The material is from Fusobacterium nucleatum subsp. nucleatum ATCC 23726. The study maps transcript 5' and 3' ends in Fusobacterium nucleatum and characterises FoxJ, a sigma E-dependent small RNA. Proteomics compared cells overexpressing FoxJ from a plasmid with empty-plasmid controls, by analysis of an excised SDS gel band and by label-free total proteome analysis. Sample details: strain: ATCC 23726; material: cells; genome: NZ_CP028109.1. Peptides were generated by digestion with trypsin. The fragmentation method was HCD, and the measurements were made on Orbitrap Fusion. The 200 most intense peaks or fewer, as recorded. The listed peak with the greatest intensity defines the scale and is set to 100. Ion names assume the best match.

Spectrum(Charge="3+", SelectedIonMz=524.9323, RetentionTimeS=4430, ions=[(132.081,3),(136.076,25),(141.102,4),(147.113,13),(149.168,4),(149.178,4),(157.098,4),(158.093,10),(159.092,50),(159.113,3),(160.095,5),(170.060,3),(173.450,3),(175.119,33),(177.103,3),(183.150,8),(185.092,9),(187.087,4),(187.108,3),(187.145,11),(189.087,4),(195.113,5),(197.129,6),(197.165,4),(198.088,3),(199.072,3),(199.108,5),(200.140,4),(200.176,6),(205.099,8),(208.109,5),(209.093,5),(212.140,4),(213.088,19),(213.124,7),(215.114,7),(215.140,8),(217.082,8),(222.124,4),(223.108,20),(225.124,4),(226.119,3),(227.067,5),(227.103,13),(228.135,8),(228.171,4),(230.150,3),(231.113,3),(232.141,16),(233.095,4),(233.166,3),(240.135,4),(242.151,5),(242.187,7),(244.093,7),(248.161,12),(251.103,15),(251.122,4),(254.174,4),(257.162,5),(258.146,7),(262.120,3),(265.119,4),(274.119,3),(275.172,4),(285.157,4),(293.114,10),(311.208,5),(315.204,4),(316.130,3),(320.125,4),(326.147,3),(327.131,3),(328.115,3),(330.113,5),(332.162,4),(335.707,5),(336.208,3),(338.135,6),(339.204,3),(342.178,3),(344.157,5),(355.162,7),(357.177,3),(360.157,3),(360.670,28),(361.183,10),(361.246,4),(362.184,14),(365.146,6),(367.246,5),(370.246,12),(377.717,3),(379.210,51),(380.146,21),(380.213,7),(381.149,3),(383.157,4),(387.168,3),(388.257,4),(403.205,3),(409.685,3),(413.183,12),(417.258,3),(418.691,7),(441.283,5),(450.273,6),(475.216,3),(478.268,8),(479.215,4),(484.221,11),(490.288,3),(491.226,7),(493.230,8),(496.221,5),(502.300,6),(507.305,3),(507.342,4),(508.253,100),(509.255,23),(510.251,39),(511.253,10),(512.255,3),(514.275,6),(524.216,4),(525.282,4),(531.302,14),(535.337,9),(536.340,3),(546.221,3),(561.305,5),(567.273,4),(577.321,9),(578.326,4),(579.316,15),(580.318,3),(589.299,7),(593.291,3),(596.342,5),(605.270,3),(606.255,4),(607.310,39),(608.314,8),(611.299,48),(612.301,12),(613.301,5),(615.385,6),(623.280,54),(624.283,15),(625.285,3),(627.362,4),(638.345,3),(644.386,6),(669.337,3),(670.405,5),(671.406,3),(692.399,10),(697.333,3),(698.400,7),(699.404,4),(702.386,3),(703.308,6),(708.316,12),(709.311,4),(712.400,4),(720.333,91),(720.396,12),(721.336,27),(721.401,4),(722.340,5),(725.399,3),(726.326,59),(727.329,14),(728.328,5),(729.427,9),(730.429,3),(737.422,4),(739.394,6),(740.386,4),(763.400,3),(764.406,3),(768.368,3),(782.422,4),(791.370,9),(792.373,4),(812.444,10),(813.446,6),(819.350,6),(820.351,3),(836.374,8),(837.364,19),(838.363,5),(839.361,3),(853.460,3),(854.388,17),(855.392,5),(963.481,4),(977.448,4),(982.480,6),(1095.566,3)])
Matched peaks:
y1-NH3	158.093
W immonium	159.092
W immonium isotope	160.095
y1	175.119
b2	242.187
int. DFG	320.125
y3-NH3	344.157
int. QPE	355.162
int. PDF	360.157
y6 2+	360.670
y3	361.183
b3	370.246
int. EWA	387.168
int. PEW	413.183
b4-NH3	450.273
int. PEWA	484.221
y4-NH3	491.226
y4	508.253
y4 isotope	509.255
int. PDFGE	546.221
b5-NH3	579.316
b5-NH3 isotope	580.318
b5	596.342
y5-H2O	605.270
y5-NH3	606.255
y5	623.280
y5 isotope	624.283
y5 2nd isotope	625.285
y6-NH3	703.308
y6	720.333
y6 isotope	721.336
y6 2nd isotope	722.340
b6-H2O	764.406
b6	782.422
y7	791.370
y7 isotope	792.373
b7	853.460
y8	977.448
Matches:
1) LKQPEWAPDFGER (confidence 0.98)
Modified residues: none; Precursor error: +1.2 ppm; Matched intensity: 34%; Backbone bonds with an ion: 9 of 12; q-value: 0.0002; Organism: Fusobacterium nucleatum; Observed mass: 1571.775 Da
Probably co-isolated: KVSYEIQDTMFGR [z=3] - b2 228.171, y2 232.141, b3 315.204, y3 379.210, b4 478.268, y4 510.251, b5 607.310, y5 611.299, b6 720.396, y6 726.326, y7 854.388, b8 963.481